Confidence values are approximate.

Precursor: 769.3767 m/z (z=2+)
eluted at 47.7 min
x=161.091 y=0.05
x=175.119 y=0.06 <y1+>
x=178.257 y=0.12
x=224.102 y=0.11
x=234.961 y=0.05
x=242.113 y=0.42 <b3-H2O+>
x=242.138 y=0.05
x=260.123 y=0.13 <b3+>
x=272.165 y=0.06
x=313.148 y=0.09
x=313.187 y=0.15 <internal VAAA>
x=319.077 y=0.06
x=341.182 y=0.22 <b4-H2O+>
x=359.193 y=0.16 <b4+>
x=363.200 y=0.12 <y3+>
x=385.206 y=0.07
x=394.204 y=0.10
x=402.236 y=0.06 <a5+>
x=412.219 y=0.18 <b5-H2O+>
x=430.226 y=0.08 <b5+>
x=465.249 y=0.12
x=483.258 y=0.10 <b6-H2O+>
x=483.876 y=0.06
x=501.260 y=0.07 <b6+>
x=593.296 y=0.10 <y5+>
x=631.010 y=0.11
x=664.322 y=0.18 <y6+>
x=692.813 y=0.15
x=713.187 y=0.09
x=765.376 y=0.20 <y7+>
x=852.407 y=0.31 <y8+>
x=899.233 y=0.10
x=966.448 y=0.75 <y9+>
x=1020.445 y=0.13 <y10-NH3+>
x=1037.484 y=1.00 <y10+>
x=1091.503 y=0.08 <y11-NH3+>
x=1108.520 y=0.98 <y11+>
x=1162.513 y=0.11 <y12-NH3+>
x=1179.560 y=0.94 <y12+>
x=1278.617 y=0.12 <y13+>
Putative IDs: {"ASTVAAANSTATETSR": 0.99}
Molecular formula: C60H104N20O27
Calculated monoisotopic mass: 1536.7380 Da
Error: +0.6 ppm
Share of listed intensity explained: 83%
Bonds covered: 11 of 15
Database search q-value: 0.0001
Measured neutral mass: 1536.739 Da
Stretches of unproven order: A1-T3, T12-E13, T14-S15

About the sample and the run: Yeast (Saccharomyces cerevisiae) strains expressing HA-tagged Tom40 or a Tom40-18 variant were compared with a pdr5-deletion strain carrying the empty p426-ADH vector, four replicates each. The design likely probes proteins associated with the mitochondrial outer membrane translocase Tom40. Digest: trypsin. Fragmentation | HCD.